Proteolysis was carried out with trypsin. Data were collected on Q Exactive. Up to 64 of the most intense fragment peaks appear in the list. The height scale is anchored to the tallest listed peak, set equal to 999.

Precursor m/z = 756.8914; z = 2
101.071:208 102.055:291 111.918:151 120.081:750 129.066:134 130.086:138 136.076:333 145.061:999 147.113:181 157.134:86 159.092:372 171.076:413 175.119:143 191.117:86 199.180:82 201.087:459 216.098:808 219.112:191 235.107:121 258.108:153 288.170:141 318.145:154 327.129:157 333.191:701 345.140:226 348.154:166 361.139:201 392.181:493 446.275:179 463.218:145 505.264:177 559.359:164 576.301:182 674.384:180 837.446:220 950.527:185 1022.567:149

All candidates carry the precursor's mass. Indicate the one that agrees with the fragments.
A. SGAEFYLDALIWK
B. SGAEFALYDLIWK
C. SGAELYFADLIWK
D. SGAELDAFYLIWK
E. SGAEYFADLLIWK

Best fit: B
Matched ions (b and y): 7 for A, 10 for B, 8 for C, 7 for D and 7 for E.

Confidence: 0.99
Assigned peaks:
internal GA-CO 101.071
E immonium 102.055
F immonium 120.081
internal GA 129.066
y1-NH3 130.086
Y immonium 136.076
b2 145.061
y1 147.113
W immonium 159.092
internal FA-CO 191.117
internal AE 201.087
b3 216.098
internal FA 219.112
internal GAE 258.108
b4-H2O 327.129
y2 333.191
b4 345.140
internal AEF 348.154
internal LYD 392.181
y3 446.275
internal ALYD 463.218
internal LYDL 505.264
y4 559.359
y5 674.384
y6 837.446
y7 950.527